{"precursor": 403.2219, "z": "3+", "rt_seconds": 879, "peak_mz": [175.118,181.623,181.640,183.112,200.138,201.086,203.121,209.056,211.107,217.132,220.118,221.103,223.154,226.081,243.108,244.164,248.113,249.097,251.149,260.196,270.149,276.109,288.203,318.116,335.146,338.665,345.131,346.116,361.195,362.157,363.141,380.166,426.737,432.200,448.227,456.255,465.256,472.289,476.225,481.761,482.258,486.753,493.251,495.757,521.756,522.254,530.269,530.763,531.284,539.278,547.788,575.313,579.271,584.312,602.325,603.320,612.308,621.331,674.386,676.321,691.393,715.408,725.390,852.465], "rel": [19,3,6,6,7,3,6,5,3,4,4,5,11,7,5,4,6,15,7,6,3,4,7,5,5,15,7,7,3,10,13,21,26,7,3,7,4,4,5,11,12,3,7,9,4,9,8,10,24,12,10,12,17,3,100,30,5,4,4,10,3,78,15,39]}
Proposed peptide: INQHIAENIR
Confidence in the match: secure
Modifications: none
Intensity explained: 57%
Measured neutral mass: 1206.644 Da
Termini: one end was not made by the enzyme
Stretches of unproven order: N2-Q3, E7-N8
Peak labels: 175.118: y1, 200.138: a2, 201.086: int. AE, 211.107: b2-NH3, 223.154: int. HI-CO, 243.108: int. NQ, 251.149: int. HI, 288.203: y2, 380.166: int. NQH, 426.737: y7²⁺, 465.256: a4, 476.225: b4-NH3, 481.761: y8-H2O²⁺, 482.258: y8-NH3²⁺, 493.251: b4, 531.284: y4, 539.278: y9-NH3²⁺, 547.788: y9²⁺, 584.312: y5-H2O, 602.325: y5, 715.408: y6, 852.465: y7

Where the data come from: Sampled organism(s): Saccharomyces cerevisiae. Conditions of this sample: strain: BY4741; material: isolated vacuoles; genotype: wild type; time: stationary phase. The protease used was trypsin. Note that the data were acquired on Orbitrap Eclipse with HCD fragmentation.